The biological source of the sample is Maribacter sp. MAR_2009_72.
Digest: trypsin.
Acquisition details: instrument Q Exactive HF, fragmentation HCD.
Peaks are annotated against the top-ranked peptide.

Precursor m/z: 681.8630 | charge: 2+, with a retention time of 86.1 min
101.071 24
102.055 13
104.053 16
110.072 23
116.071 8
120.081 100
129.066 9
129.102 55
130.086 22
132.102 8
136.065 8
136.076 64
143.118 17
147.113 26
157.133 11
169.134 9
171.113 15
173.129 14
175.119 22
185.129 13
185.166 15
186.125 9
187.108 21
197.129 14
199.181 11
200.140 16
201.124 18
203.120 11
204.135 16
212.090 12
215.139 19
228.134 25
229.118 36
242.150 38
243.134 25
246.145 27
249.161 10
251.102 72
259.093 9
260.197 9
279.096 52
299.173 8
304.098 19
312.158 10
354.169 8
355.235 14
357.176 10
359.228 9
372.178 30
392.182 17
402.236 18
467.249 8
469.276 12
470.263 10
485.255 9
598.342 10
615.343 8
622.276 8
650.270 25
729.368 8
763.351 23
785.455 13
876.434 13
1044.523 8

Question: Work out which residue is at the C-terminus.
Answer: L/I, leucine or isoleucine.

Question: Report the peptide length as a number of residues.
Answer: Number of residues: 11.

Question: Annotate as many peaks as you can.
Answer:
- 251.102: a2
- 136.076: imm(Y)
- 279.096: b2
- 229.118: y2-NH3
- 372.178: internal-IEE
- 246.145: y2
- 650.270: b5
- 228.134: y2-H2O
- 101.071: imm(Q)
- 763.351: b6
- 392.182: b3
- 355.235: internal-LLQ
- 876.434: b7
- 102.055: imm(E)
- 469.276: y4-H2O
- 470.263: y4-NH3
- 359.228: y3
- 132.102: y1
- 622.276: a5

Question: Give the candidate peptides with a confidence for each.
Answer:
* DYIEELLQLNL: 99%

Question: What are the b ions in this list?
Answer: b2, b3, b5, b6 and b7.

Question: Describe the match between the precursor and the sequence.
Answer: Referenced to the computed m/z of 681.8612, the error is +2.6 ppm.